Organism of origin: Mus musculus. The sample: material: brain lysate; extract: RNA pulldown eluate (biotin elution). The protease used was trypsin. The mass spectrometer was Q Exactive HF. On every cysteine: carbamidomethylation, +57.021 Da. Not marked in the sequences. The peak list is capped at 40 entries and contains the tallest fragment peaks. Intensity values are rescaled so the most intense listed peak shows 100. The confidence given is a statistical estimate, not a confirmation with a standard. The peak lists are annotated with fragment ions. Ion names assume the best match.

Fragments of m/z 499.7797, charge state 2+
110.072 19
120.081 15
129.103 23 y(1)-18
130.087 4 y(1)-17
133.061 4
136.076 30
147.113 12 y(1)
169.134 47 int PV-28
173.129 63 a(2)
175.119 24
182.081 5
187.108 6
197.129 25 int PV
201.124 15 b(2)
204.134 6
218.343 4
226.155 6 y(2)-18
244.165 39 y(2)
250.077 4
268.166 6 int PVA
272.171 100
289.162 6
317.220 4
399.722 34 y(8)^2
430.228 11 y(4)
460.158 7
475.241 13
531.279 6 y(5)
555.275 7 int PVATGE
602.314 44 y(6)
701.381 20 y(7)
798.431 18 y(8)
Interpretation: SLPVATGEPK
Est. probability: 99%
Elemental formula: C44H75N11O15; Theoretical neutral mass: 997.5444 Da; Error: +0.4 ppm; Matched intensity: 61%; Backbone bonds with an ion: 7 of 9; Protein match: N-terminal EF-hand calcium-binding protein 2 (Necab2, Q91ZP9); Position in protein: 238-247; Taxon: Mus musculus; Residues the ladder does not order: S1-L2, G7-E8